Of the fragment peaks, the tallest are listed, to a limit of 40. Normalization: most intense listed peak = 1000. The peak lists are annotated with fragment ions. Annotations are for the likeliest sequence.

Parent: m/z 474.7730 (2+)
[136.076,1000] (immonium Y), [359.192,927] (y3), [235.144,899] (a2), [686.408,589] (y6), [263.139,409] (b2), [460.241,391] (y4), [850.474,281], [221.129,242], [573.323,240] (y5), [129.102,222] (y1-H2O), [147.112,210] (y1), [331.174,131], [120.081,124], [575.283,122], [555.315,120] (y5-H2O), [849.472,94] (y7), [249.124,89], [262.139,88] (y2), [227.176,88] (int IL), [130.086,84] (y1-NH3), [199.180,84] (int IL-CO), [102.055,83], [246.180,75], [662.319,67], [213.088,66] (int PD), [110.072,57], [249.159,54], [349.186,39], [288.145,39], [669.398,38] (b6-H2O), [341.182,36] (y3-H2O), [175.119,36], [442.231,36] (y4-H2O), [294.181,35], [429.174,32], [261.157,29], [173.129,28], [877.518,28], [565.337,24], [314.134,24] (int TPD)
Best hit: VYILTPDK
Conf.: 0.99
Formula: C45H73N9O13
Monoisotopic mass: 947.5328 Da
Precursor error: -1.4 ppm
Intensity explained: 78%
Cleavages seen: 7 of 7
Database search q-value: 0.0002
Order not fixed by the main ion series: none

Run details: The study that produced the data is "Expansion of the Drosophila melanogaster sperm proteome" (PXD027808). This one is from Drosophila melanogaster. Recorded for this sample: strain: w1118; material: sperm from seminal vesicles; time: 7 days old; medium: cornmeal medium. Digestion was done with trypsin. Source instrument: Q Exactive.